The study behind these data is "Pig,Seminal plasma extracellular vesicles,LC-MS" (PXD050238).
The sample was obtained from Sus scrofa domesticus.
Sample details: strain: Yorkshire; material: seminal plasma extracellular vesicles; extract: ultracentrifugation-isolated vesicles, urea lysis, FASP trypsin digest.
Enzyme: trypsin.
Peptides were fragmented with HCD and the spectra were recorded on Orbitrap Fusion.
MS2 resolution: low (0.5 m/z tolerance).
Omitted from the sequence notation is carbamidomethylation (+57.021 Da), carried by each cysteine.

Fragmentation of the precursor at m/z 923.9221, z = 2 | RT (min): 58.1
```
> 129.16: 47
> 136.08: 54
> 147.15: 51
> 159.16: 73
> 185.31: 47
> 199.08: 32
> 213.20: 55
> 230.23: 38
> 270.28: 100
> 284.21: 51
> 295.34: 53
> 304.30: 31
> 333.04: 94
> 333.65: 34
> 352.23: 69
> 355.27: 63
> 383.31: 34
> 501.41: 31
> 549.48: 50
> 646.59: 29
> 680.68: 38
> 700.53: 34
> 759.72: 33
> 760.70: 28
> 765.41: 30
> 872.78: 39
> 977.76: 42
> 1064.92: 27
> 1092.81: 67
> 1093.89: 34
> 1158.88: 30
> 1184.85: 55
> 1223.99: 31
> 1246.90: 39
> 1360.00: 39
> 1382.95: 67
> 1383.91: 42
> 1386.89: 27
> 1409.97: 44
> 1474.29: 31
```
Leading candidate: TQSGSYMN(+0.98)SMLTQIER
Estimated probability: 98%
Precursor mass error: +3.2 ppm; Backbone bonds with an ion: 8 of 15; Precursor neutral mass: 1845.830 Da; Residues whose order the peaks leave open: T1-Q2, S3-S5, S9-M10, T12-I14, E15-R16
Fragment ions:
304.30,y2
646.59,y5
759.72,y6
977.76,y8
1092.81,y9
1223.99,y10
1386.89,y11
230.23,b2
213.20,b2-NH3
136.08,Y immonium
1093.89,y9 iso1